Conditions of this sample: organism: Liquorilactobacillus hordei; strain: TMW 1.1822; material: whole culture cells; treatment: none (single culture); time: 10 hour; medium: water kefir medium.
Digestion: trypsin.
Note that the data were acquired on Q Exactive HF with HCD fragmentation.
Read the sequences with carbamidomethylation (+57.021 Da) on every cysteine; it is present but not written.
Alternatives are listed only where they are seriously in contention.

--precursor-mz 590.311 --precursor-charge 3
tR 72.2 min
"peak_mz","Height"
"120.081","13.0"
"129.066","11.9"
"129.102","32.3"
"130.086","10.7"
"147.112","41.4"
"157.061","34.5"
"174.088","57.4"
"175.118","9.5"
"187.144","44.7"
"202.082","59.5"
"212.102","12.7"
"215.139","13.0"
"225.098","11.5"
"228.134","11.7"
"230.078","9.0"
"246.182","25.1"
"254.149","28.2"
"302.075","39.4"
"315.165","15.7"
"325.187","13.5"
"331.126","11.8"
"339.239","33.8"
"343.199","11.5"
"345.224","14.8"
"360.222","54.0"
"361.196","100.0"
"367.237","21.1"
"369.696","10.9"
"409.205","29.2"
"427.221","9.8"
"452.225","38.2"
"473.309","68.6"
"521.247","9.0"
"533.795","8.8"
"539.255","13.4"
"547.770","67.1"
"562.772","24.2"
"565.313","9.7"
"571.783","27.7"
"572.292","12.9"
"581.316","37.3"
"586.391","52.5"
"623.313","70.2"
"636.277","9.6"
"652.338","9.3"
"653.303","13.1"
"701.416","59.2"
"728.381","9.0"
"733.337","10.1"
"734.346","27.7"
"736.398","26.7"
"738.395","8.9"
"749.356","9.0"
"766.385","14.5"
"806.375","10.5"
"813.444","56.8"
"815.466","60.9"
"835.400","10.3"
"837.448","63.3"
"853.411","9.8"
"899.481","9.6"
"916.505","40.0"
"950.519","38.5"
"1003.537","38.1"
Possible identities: {"NSLSHNLSTNDLLNVK": 0.99}
Modified residues: none; Formula: C74H125N23O27; Calculated mass: 1767.9115 Da; Stretches of unproven order: N1-S2, S4-H5
What each peak is: 129.102 is y1-18, 130.086 is y1-17, 147.112 is y1, 174.088 is a2, 202.082 is b2, 246.182 is y2, 315.165 is b3, 331.126 is TND internal, 343.199 is y3-17, 360.222 is y3, 452.225 is LSHN internal, 473.309 is y4, 521.247 is b5-18, 539.255 is b5, 586.391 is y5, 636.277 is b6-17, 653.303 is b6, 701.416 is y6, 749.356 is b7-17, 766.385 is b7, 815.466 is y7, 835.400 is b8-18, 853.411 is b8, 899.481 is y8-17, 916.505 is y8, 1003.537 is y9
Another precursor seems to contribute: QTITIYDVAR (2+, m/z 590.32): 175.118 is y1, 345.224 is y3, 623.313 is y5, 736.398 is y6, 837.448 is y7